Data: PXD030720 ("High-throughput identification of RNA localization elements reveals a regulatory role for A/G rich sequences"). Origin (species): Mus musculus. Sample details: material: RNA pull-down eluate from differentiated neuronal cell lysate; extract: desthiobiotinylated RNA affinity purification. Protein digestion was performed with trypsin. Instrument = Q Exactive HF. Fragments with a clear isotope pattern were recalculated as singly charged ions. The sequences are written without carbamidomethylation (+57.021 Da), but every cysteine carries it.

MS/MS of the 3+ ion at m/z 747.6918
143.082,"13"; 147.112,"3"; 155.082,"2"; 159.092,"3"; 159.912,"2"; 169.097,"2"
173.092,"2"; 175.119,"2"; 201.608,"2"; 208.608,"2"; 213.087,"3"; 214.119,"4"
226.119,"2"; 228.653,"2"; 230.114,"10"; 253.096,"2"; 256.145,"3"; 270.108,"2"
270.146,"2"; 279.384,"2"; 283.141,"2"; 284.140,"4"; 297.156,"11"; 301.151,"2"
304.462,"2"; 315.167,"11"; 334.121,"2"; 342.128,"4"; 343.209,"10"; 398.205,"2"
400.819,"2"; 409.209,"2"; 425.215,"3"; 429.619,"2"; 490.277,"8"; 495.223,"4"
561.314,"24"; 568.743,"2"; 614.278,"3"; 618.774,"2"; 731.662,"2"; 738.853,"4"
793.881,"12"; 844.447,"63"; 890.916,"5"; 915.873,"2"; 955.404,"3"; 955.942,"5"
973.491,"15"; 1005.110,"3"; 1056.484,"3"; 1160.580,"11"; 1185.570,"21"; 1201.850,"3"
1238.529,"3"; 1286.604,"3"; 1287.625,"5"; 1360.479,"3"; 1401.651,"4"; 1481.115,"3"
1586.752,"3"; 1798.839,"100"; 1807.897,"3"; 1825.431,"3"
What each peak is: 175.119 (y1); 343.209 (y3); 490.277 (y4); 561.314 (y5); 844.447 (y7); 973.491 (y8); 1185.570 (y10); 1401.651 (y12); 1586.752 (y14); 793.881 (y14 2+); 1798.839 (y16); 143.082 (b2); 214.119 (b3); 315.167 (b4); 890.916 (y16-H2O 2+); 297.156 (b4-H2O); 425.215 (b5-H2O); 155.082 (AT-H2O internal); 169.097 (PA internal); 173.092 (AT internal); 213.087 (PD internal); 226.119 (QP internal); 230.114 (TQ internal); 256.145 (PW-CO internal); 270.108 (PDG internal); 283.141 (ATQ-H2O internal); 284.140 (PW internal); 301.151 (ATQ internal); 342.128 (PDE internal); 398.205 (ATQP internal); 614.278 (PDGKDT internal); 159.092 (imm(W))
Suggested sequence: AAATQPDGKDTPDEPWAFPAR, probability 99%
Chemical formula: C99H145N27O33 | Precursor error: +1.7 ppm | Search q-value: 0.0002 | Protein's organism: Mus musculus | Stretches of unproven order: P6-D7, G8-K9, D10-T11, P12-D13, P15-W16, P19-A20